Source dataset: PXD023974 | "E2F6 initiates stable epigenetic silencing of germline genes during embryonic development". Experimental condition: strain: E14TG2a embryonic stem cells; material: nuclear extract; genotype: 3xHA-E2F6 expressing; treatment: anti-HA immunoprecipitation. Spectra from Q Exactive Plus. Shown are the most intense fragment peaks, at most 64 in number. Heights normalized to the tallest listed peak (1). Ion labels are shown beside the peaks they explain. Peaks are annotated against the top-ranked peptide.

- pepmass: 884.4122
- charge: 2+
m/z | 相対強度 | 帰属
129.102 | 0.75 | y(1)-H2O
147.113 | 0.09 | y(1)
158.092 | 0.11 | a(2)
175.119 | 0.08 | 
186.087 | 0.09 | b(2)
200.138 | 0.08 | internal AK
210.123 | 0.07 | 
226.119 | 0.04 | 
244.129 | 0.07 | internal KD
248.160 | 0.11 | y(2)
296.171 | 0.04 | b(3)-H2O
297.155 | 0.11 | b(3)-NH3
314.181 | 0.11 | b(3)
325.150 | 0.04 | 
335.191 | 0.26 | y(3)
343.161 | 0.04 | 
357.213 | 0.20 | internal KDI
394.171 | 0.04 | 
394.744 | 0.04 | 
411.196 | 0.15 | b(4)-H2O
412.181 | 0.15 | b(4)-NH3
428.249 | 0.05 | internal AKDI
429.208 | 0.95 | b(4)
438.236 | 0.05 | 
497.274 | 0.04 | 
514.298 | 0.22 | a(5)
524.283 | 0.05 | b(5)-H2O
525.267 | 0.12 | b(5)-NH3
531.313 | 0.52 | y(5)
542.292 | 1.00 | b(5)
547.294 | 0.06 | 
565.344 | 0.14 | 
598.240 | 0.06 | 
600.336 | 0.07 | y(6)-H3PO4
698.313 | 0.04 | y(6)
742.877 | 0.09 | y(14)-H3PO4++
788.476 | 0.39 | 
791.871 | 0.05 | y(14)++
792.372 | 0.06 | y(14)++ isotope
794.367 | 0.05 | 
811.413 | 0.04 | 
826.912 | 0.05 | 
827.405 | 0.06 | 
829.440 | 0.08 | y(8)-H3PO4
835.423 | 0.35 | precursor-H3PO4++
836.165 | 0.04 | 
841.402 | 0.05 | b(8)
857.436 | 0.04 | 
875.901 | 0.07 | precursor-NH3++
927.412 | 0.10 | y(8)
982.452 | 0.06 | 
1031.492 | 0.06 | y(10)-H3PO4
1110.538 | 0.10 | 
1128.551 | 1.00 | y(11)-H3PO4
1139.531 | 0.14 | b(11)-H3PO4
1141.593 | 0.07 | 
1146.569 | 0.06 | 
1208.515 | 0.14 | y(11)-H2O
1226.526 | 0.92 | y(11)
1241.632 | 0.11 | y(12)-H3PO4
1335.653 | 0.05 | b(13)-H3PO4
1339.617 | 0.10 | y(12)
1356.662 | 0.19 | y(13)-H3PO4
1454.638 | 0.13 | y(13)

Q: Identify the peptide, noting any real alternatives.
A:
* NAKDIPSDTQS[Phospho]PVSTK (0.98)

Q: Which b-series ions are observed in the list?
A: b2, b3, b4, b5 and b8.

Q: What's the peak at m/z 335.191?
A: The peak at m/z 335.191 is assigned to y(3), which represents the last 3 residues (STK), charge 1+.

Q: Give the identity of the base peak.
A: That peak, m/z 542.292, is b(5): the first 5 residues (NAKDI), charge 1+.

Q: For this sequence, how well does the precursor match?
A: The deviation from the calculated m/z of 884.4117 is +0.6 ppm.